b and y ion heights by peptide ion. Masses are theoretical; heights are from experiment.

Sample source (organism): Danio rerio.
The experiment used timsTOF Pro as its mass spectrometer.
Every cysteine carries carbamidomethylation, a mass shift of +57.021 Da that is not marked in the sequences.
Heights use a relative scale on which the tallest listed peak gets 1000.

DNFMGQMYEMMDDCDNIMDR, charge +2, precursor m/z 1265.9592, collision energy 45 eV
• peak_mz=230.0771, rel=261, annotation=b2
• peak_mz=290.1459, rel=281, annotation=y2
• peak_mz=377.1456, rel=1000, annotation=b3
• peak_mz=421.1864, rel=797, annotation=y3
• peak_mz=508.1860, rel=248, annotation=b4
• peak_mz=534.2704, rel=425, annotation=y4
• peak_mz=565.2075, rel=222, annotation=b5
• peak_mz=648.3134, rel=333, annotation=y5
• peak_mz=693.2661, rel=373, annotation=b6
• peak_mz=763.3403, rel=255, annotation=y6
• peak_mz=824.3066, rel=255, annotation=b7
• peak_mz=923.3710, rel=118, annotation=y7
• peak_mz=987.3699, rel=170, annotation=b8
• peak_mz=1038.3979, rel=196, annotation=y8
• peak_mz=1116.4125, rel=399, annotation=b9
• peak_mz=1153.4248, rel=327, annotation=y9
• peak_mz=1247.4530, rel=203, annotation=b10
• peak_mz=1284.4653, rel=190, annotation=y10
• peak_mz=1378.4934, rel=157, annotation=b11
• peak_mz=1415.5059, rel=274, annotation=y11
• peak_mz=1544.5485, rel=255, annotation=y12

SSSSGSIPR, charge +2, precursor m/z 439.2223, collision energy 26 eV
• peak_mz=262.1034, rel=97, annotation=b3
• peak_mz=272.1717, rel=143, annotation=y2
• peak_mz=385.2558, rel=122, annotation=y3
• peak_mz=406.1569, rel=122, annotation=b5
• peak_mz=472.2878, rel=240, annotation=y4
• peak_mz=529.3093, rel=1000, annotation=y5
• peak_mz=606.2729, rel=46, annotation=b7
• peak_mz=616.3413, rel=959, annotation=y6
• peak_mz=703.3734, rel=852, annotation=y7
• peak_mz=790.4053, rel=194, annotation=y8

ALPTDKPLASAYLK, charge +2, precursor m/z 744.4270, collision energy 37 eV
• peak_mz=185.1284, rel=7, annotation=b2
• peak_mz=260.1969, rel=56, annotation=y2
• peak_mz=282.1812, rel=40, annotation=b3
• peak_mz=383.2289, rel=8, annotation=b4
• peak_mz=423.2602, rel=49, annotation=y3
• peak_mz=494.2973, rel=14, annotation=y4
• peak_mz=498.2558, rel=16, annotation=b5
• peak_mz=581.3293, rel=21, annotation=y5
• peak_mz=626.3508, rel=9, annotation=b6
• peak_mz=652.3665, rel=1000, annotation=y6
• peak_mz=723.4036, rel=25, annotation=b7
• peak_mz=765.4505, rel=10, annotation=y7
• peak_mz=836.4876, rel=2, annotation=b8
• peak_mz=862.5033, rel=337, annotation=y8
• peak_mz=907.5247, rel=10, annotation=b9
• peak_mz=990.5983, rel=12, annotation=y9
• peak_mz=994.5568, rel=7, annotation=b10
• peak_mz=1065.5939, rel=2, annotation=b11
• peak_mz=1105.6252, rel=9, annotation=y10
• peak_mz=1206.6729, rel=15, annotation=y11
• peak_mz=1228.6572, rel=8, annotation=b12
• peak_mz=1303.7256, rel=15, annotation=y12
• peak_mz=1341.7413, rel=5, annotation=b13

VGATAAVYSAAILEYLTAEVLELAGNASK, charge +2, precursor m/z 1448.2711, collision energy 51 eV
• peak_mz=234.1448, rel=308, annotation=y2
• peak_mz=305.1819, rel=466, annotation=y3
• peak_mz=400.2191, rel=473, annotation=b5
• peak_mz=419.2249, rel=301, annotation=y4
• peak_mz=471.2562, rel=877, annotation=b6
• peak_mz=476.2463, rel=1000, annotation=y5
• peak_mz=547.2834, rel=294, annotation=y6
• peak_mz=570.3246, rel=404, annotation=b7
• peak_mz=660.3675, rel=247, annotation=y7
• peak_mz=733.3879, rel=356, annotation=b8
• peak_mz=789.4101, rel=473, annotation=y8
• peak_mz=820.4199, rel=164, annotation=b9
• peak_mz=891.4570, rel=329, annotation=b10
• peak_mz=902.4942, rel=363, annotation=y9
• peak_mz=962.4942, rel=459, annotation=b11
• peak_mz=1001.5626, rel=82, annotation=y10
• peak_mz=1075.5782, rel=233, annotation=b12
• peak_mz=1130.6052, rel=123, annotation=y11
• peak_mz=1188.6624, rel=377, annotation=b13
• peak_mz=1201.6423, rel=75, annotation=y12
• peak_mz=1302.6899, rel=288, annotation=y13
• peak_mz=1317.7050, rel=62, annotation=b14
• peak_mz=1415.7740, rel=62, annotation=y14
• peak_mz=1480.7682, rel=281, annotation=b15

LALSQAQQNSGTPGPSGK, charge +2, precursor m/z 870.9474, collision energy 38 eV
• peak_mz=291.1663, rel=163, annotation=y3
• peak_mz=298.2125, rel=156, annotation=b3
• peak_mz=385.2445, rel=496, annotation=b4
• peak_mz=388.2191, rel=305, annotation=y4
• peak_mz=445.2405, rel=354, annotation=y5
• peak_mz=513.3031, rel=248, annotation=b5
• peak_mz=542.2933, rel=1000, annotation=y6
• peak_mz=584.3402, rel=64, annotation=b6
• peak_mz=643.3409, rel=78, annotation=y7
• peak_mz=700.3624, rel=234, annotation=y8
• peak_mz=712.3988, rel=170, annotation=b7
• peak_mz=787.3945, rel=277, annotation=y9
• peak_mz=840.4574, rel=71, annotation=b8
• peak_mz=901.4374, rel=92, annotation=y10
• peak_mz=954.5003, rel=347, annotation=b9
• peak_mz=1029.4960, rel=213, annotation=y11
• peak_mz=1041.5323, rel=305, annotation=b10
• peak_mz=1098.5538, rel=177, annotation=b11
• peak_mz=1157.5546, rel=170, annotation=y12
• peak_mz=1199.6014, rel=277, annotation=b12
• peak_mz=1228.5917, rel=64, annotation=y13
• peak_mz=1296.6543, rel=170, annotation=b13

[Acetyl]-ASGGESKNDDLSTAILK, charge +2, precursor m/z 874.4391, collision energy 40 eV
• peak_mz=258.1085, rel=525, annotation=b3
• peak_mz=260.1969, rel=544, annotation=y2
• peak_mz=315.1299, rel=109, annotation=b4
• peak_mz=373.2809, rel=436, annotation=y3
• peak_mz=444.1725, rel=574, annotation=b5
• peak_mz=444.3181, rel=564, annotation=y4
• peak_mz=531.2045, rel=1000, annotation=b6
• peak_mz=545.3657, rel=99, annotation=y5
• peak_mz=632.3978, rel=307, annotation=y6
• peak_mz=745.4818, rel=703, annotation=y7
• peak_mz=773.3424, rel=129, annotation=b8
• peak_mz=860.5088, rel=465, annotation=y8
• peak_mz=888.3694, rel=604, annotation=b9
• peak_mz=975.5357, rel=129, annotation=y9
• peak_mz=1003.3963, rel=109, annotation=b10
• peak_mz=1089.5786, rel=178, annotation=y10
• peak_mz=1116.4803, rel=109, annotation=b11
• peak_mz=1203.5125, rel=89, annotation=b12
• peak_mz=1217.6736, rel=198, annotation=y11
• peak_mz=1375.5972, rel=109, annotation=b14

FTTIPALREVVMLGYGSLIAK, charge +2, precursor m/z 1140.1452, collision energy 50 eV
• peak_mz=350.1711, rel=167, annotation=b3
• peak_mz=463.2551, rel=833, annotation=b4
• peak_mz=531.3501, rel=167, annotation=y5
• peak_mz=588.3715, rel=389, annotation=y6
• peak_mz=631.3450, rel=1000, annotation=b6
• peak_mz=808.4564, rel=389, annotation=y8
• peak_mz=921.5404, rel=204, annotation=y9
• peak_mz=1471.8341, rel=352, annotation=b13

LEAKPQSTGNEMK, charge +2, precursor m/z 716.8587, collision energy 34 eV
• peak_mz=243.1339, rel=692, annotation=b2
• peak_mz=278.1533, rel=487, annotation=y2
• peak_mz=314.1711, rel=603, annotation=b3
• peak_mz=407.1959, rel=474, annotation=y3
• peak_mz=442.2660, rel=705, annotation=b4
• peak_mz=539.3188, rel=308, annotation=b5
• peak_mz=578.2603, rel=539, annotation=y5
• peak_mz=667.3774, rel=115, annotation=b6
• peak_mz=679.3079, rel=308, annotation=y6
• peak_mz=754.4094, rel=115, annotation=b7
• peak_mz=766.3400, rel=1000, annotation=y7
• peak_mz=855.4570, rel=449, annotation=b8
• peak_mz=894.3986, rel=282, annotation=y8
• peak_mz=991.4513, rel=244, annotation=y9
• peak_mz=1190.5834, rel=744, annotation=y11

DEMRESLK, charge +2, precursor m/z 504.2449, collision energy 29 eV
• peak_mz=245.0768, rel=924, annotation=b2
• peak_mz=260.1969, rel=561, annotation=y2
• peak_mz=347.2289, rel=682, annotation=y3
• peak_mz=476.2715, rel=758, annotation=y4
• peak_mz=532.2184, rel=758, annotation=b4
• peak_mz=632.3726, rel=591, annotation=y5
• peak_mz=661.2610, rel=439, annotation=b5
• peak_mz=748.2930, rel=1000, annotation=b6
• peak_mz=763.4131, rel=758, annotation=y6
• peak_mz=861.3771, rel=742, annotation=b7
• peak_mz=892.4557, rel=273, annotation=y7

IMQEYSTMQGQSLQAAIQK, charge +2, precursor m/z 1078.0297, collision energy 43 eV
• peak_mz=275.1714, rel=859, annotation=y2
• peak_mz=373.1904, rel=676, annotation=b3
• peak_mz=388.2554, rel=634, annotation=y3
• peak_mz=459.2926, rel=831, annotation=y4
• peak_mz=502.2330, rel=887, annotation=b4
• peak_mz=530.3297, rel=1000, annotation=y5
• peak_mz=658.3882, rel=676, annotation=y6
• peak_mz=665.2963, rel=620, annotation=b5
• peak_mz=752.3284, rel=507, annotation=b6
• peak_mz=771.4723, rel=521, annotation=y7
• peak_mz=853.3760, rel=296, annotation=b7
• peak_mz=858.5043, rel=169, annotation=y8
• peak_mz=984.4165, rel=127, annotation=b8
• peak_mz=986.5629, rel=141, annotation=y9
• peak_mz=1043.5844, rel=169, annotation=y10
• peak_mz=1112.4751, rel=211, annotation=b9
• peak_mz=1171.6429, rel=479, annotation=y11
• peak_mz=1297.5552, rel=141, annotation=b11
• peak_mz=1302.6835, rel=507, annotation=y12
• peak_mz=1403.7311, rel=521, annotation=y13
• peak_mz=1490.7632, rel=127, annotation=y14

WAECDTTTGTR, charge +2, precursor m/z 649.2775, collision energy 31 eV
• peak_mz=258.1237, rel=714, annotation=b2
• peak_mz=333.1881, rel=628, annotation=y3
• peak_mz=387.1663, rel=571, annotation=b3
• peak_mz=434.2358, rel=214, annotation=y4
• peak_mz=535.2834, rel=543, annotation=y5
• peak_mz=636.3311, rel=243, annotation=y6
• peak_mz=662.2239, rel=1000, annotation=b5
• peak_mz=751.3581, rel=543, annotation=y7
• peak_mz=763.2715, rel=457, annotation=b6
• peak_mz=911.3887, rel=614, annotation=y8
• peak_mz=1022.3884, rel=500, annotation=b9
• peak_mz=1040.4313, rel=129, annotation=y9
• peak_mz=1111.4684, rel=414, annotation=y10